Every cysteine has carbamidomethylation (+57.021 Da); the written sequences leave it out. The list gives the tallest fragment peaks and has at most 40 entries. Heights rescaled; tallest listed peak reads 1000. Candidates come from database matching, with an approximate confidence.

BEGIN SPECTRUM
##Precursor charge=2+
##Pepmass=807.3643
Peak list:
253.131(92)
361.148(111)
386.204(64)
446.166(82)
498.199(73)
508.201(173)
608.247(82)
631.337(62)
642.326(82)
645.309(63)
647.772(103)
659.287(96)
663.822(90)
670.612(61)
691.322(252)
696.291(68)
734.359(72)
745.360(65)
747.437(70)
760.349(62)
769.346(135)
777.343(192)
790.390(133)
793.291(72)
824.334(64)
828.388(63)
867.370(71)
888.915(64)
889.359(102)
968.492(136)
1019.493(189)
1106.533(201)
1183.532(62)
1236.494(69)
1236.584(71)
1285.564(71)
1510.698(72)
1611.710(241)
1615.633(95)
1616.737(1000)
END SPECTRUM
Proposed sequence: YTNESTQVQFYPH
Chance of being right: 99%
Error: -1.1 ppm | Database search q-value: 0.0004 | Source protein: Tektin-4 (Tekt4, Q149S1) | Taxon: Mus musculus | Peptide ends: one end was not made by the enzyme
Fragment assignments: y2 253.131; y5 691.322; y6 790.390; y8 1019.493; y9 1106.533; b4 508.201; b6 696.291; b7 824.334; b3-H2O 361.148

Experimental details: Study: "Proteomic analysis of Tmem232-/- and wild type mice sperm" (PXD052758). The biological material was derived from Mus musculus. Sample details: material: sperm from caudal epididymis; time: 8 weeks old; multiplexed genotypes: Tmem232 knockout and wild type. The protein sample was treated with trypsin for digestion. Mass spectrometer used: timsTOF Pro. The software merged each recognised isotope cluster into one peak at charge 1.